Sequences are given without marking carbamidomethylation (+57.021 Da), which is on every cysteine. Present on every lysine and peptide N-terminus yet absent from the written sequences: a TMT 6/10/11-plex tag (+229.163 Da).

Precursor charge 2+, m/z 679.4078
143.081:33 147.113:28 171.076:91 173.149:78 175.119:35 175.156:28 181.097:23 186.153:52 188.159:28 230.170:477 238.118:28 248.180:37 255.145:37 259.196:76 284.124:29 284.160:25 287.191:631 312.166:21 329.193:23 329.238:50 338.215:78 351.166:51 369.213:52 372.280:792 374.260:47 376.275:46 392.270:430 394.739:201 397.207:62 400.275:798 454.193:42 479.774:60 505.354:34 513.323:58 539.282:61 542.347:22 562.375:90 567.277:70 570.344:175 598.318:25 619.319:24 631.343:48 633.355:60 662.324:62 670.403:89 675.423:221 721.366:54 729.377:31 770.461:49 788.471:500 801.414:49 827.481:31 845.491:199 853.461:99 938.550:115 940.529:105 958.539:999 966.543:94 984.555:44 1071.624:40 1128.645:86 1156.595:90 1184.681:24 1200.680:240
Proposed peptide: GLP[Oxidation]GLP[Oxidation]GEK
Confidence in the match: very weak, 35%
Precursor neutral mass: 1356.801 Da
Assignments:
376.28: y1
788.47: y5
394.74: y5++
845.49: y6
958.54: y7
479.77: y7++
1071.62: y8
287.19: b1
400.28: b2
513.32: b3
570.34: b4
329.19: y4-H2O++
770.46: y5-H2O
827.48: y6-H2O
940.53: y7-H2O
259.20: a1
372.28: a2
542.35: a4
670.40: prec-H2O++
143.08: int(P[Oxidation]G-CO)
171.08: int(P[Oxidation]G)
284.16: int(LP[Oxidation]G)
397.21: int(P[Oxidation]GLP[Oxidation])
230.17: whole tag

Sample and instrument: Sampled organism(s): Mus musculus. The sample: strain: C57BL/6J; genotype: wild type. The protease here was trypsin. The instrument in this experiment was Orbitrap Fusion Lumos.